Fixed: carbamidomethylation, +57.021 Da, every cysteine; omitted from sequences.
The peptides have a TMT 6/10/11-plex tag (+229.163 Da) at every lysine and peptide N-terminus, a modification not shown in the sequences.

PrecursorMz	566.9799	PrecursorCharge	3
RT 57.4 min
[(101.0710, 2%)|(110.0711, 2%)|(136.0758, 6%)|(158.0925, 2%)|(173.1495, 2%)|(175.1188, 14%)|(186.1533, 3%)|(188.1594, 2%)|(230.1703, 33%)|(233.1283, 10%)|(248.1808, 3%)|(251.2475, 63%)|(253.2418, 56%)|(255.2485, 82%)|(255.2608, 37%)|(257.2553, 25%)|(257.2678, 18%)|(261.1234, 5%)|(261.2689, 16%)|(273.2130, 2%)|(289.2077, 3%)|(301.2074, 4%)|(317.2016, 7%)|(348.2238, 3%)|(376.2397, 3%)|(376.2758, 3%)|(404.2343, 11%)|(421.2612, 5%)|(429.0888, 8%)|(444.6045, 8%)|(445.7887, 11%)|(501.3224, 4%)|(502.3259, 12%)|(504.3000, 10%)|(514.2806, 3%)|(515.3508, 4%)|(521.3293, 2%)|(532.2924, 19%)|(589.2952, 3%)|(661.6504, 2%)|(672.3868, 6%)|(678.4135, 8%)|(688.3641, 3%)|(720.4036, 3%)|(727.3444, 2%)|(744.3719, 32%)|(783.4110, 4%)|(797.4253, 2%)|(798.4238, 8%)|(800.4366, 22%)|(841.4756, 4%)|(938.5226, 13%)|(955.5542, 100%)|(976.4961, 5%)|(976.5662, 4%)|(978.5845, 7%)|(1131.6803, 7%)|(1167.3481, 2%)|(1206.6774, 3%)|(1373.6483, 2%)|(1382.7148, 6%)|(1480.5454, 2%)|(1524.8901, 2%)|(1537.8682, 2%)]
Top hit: SSQPDPYYKR 99%
Modified residues: only the fixed ones | Monoisotopic mass: 1697.9143 Da | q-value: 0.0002 | From protein: Fibrinogen gamma chain (A0A3Q2FUE5) | Position in protein: 96-105 | Species: Cyprinodon variegatus | Precursor neutral mass: 1697.918 Da
Peak identities: 101.0710 imm. Q, 136.0758 imm. Y, 158.0925 y1-NH3, 175.1188 y1, 230.1703 tag ion, 289.2077 a1, 317.2016 b1, 348.2238 y3++, 376.2397 a2, 404.2343 b2, 504.3000 a3, 514.2806 b3-H2O, 515.3508 y2-NH3, 532.2924 b3, 678.4135 y3-NH3, 727.3444 b5-NH3, 744.3719 b5, 841.4756 y4-NH3, 938.5226 y5-NH3, 955.5542 y5, 1382.7148 y9

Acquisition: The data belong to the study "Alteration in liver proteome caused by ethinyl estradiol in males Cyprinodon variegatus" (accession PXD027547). Biological source: Cyprinodon variegatus. Sample conditions: run type: fraction series; material: liver; sex: male; TMT mix: 5 ethinyl estradiol 100 ng/L pools and 5 solvent control (DMSO) pools; time: 7 days exposure. The proteins had been digested by trypsin. Mass spectrometer used: LTQ Orbitrap Elite.